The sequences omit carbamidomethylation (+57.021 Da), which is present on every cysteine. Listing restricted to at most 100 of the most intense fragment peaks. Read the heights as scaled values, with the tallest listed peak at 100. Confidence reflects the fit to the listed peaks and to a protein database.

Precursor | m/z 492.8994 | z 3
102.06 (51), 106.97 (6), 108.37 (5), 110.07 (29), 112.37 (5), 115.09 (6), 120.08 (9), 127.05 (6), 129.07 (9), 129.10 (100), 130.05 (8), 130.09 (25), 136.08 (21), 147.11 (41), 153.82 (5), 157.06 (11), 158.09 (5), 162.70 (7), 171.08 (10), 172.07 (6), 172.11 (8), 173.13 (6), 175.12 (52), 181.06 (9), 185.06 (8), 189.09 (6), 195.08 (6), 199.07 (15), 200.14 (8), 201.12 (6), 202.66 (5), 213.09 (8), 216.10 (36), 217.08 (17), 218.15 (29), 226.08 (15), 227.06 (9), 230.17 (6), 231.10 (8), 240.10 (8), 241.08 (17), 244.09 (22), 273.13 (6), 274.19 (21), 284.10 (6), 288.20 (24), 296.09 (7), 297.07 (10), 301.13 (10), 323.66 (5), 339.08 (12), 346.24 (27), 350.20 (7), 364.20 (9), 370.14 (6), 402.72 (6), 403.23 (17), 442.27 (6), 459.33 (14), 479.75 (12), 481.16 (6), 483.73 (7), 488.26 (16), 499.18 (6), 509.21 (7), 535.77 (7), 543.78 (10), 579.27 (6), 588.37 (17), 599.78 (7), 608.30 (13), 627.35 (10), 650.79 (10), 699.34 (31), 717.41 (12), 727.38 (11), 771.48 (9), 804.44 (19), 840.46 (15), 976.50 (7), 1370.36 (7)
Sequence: NEEEGNSEEIKAK - 99%
Calculated monoisotopic mass: 1475.6740 Da | Bond coverage: 9 of 12 | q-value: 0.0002 | From protein: CAAX prenyl protease 1 homolog (ZMPSTE24, O75844) | Residues: 304-316 | Organism: Homo sapiens | Observed mass: 1475.676 Da | Stretches of unproven order: N1-E2, G5-N6
Marked peaks:
* 102.06 = imm E
* 129.10 = y1-H2O
* 130.09 = y1-NH3
* 147.11 = y1
* 200.14 = y2-H2O
* 201.12 = y2-NH3
* 216.10 = a2
* 218.15 = y2
* 226.08 = b2-H2O
* 227.06 = b2-NH3
* 230.17 = y4²⁺
* 244.09 = b2
* 346.24 = y3
* 350.20 = y6-H2O²⁺
* 402.72 = y7²⁺
* 442.27 = internal-EIKA
* 459.33 = y4
* 479.75 = y9-NH3²⁺
* 488.26 = y9²⁺
* 543.78 = y10-H2O²⁺
* 588.37 = y5
* 608.30 = y11-H2O²⁺
* 717.41 = y6
* 804.44 = y7

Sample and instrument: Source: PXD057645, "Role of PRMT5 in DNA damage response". The sample analysed here came from Homo sapiens. Conditions of this sample: treatment: untreated. The protease used was trypsin. Instrument: Orbitrap Exploris 240 (fragmentation by HCD).